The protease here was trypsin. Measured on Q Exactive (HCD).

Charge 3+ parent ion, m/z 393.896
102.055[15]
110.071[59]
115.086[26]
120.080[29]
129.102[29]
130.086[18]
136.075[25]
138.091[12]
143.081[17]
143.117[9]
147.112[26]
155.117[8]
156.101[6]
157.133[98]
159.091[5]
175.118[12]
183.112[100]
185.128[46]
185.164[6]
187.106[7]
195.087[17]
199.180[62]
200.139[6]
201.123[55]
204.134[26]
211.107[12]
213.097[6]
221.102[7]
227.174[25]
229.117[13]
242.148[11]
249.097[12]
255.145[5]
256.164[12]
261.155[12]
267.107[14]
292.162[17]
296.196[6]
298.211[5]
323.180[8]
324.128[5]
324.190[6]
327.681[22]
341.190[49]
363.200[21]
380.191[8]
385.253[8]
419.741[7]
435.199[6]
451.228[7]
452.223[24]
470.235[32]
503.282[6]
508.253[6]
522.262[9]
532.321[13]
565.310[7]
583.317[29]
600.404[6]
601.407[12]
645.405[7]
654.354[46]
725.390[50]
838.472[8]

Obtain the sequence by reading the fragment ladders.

For precursor m/z 393.896 and charge 3+: neutral mass 1178.666 Da.

y ions, from the C-terminus, starting at water plus a proton (19.018):
y1 147.112: +128.094 = K
y2 204.134: +57.022 = G
y3 341.190: +137.056 = H
y4 470.235: +129.045 = E
y5 583.317: +113.082 = L/I
y6 654.354: +71.037 = A
y7 725.390: +71.036 = A
y8 838.472: +113.082 = L/I
The last y ion falls 341.20 short of MH+, which corresponds to an unassigned stretch

Combined: <341.20>LAALEHGK. These steps give only the mass of each gap. Mass does not tell L from I, so L stands for either.

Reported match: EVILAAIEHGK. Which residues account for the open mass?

341.20 = EVI (calculated 341.195)
Total: 1178.666 Da calculated, 1178.666 Da from the precursor.

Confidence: 0.99
Assigned peaks: a1 = 102.055, immonium H = 110.071, int AA-CO = 115.086, y1-H2O = 129.102, y1-NH3 = 130.086, int AA = 143.081, y1 = 147.112, int LA-CO = 157.133, int LA = 185.128, y2-NH3 = 187.106, int HG = 195.087, int IL-CO = 199.180, a2 = 201.123, y2 = 204.134, b2-H2O = 211.107, int IL = 227.174, b2 = 229.117, int EH-H2O = 249.097, int LAA = 256.164, int EH = 267.107, y5++ = 292.162, int ILA = 298.211, y3-H2O = 323.180, int EHG = 324.128, b3-H2O = 324.190, y6++ = 327.681, y3 = 341.190, y7++ = 363.200, int IEH = 380.191, y8++ = 419.741, int AIEH = 451.228, y4-H2O = 452.223, y4 = 470.235, y5-H2O = 565.310, y5 = 583.317, y6 = 654.354, y7 = 725.390, y8 = 838.472